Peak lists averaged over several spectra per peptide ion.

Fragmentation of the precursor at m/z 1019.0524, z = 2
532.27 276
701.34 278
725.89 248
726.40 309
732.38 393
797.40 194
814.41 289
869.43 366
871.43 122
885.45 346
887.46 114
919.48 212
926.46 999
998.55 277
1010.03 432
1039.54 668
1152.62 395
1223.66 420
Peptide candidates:
1) LSSLADNLALLGHTVLEDR, high, 99%
PTMs: none; Molecular formula: C88H149N25O30; Theoretical neutral mass: 2036.0902 Da; Share of listed intensity explained: 93%; Bonds covered: 9 of 18; Order not shown by the fragments: L1-D6, T14-V15, L16-R19
Interpreted peaks:
| m/z | ion |
|---|---|
| 926.46 | y8+ |
| 1039.54 | y9+ |
| 1010.03 | prec-H2O++ |
| 1223.66 | y11+ |
| 1152.62 | y10+ |
| 732.38 | y6+ |
| 869.43 | y7+ |
| 885.45 | b9+ |
| 726.40 | y13++ iso1 |
| 814.41 | b8+ |
| 701.34 | b7+ |
| 998.55 | b10+ |
| 532.27 | y4+ |
| 725.89 | y13++ |
| 797.40 | b8-NH3+ |

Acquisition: The biological source of the sample is Zea mays. The technique used to fragment the peptides was CID.